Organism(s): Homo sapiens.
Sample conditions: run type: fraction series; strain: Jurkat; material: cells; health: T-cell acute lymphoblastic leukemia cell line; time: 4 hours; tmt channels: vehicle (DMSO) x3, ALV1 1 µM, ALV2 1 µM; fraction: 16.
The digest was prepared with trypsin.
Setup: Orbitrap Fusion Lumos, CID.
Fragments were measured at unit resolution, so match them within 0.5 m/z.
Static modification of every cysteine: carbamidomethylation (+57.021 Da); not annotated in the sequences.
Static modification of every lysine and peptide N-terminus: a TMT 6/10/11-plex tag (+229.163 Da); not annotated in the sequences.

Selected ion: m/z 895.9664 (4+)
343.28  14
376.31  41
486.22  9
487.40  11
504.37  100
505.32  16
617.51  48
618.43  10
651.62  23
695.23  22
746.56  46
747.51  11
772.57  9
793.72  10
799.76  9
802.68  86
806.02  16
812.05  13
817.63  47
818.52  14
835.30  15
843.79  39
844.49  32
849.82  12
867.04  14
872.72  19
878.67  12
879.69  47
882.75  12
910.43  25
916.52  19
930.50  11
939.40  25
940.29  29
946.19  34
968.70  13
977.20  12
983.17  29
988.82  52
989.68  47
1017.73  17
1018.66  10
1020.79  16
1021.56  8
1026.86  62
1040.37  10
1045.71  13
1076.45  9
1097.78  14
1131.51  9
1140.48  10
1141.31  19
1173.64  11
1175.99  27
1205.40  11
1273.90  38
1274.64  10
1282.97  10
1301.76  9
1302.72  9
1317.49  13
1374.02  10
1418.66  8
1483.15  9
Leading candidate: LPSSSTWGQQSNTTACQSQATLSLAEIQK - 0.99
Modified residues: only the fixed ones | Mass error: +3.4 ppm | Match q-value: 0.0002 | From protein: GRB10-interacting GYF protein 2 (GIGYF2, Q6Y7W6) | Neutral mass: 3579.836 Da | Residues whose order the peaks leave open: P2-G8, S11-N12, A15-C16, Q17-S18, Q19-A20, T21-L22, S23-L24
Peaks accounted for:
y1	376.31
y2	504.37
y3	617.51
y4	746.56
y5	817.63
y7	1017.73
y15^2+	939.40
y17^2+	1040.37
b1	343.28
b8	1045.71
b9	1173.64
b10	1301.76
b16^2+	968.70
b18^2+	1076.45
b20^2+	1175.99
b22^2+	1282.97
b26^2+	1483.15
y2-NH3	487.40
b15-H2O^2+	879.69
b22-H2O^2+	1273.90
b24-H2O^2+	1374.02
b6 or b13^2+	802.68
b19^2+ or y19^2+	1140.48
y2 iso1	505.32
y3 iso1	618.43
y4 iso1	747.51
y5 iso1	818.52
y7 iso1	1018.66
b10 iso1	1302.72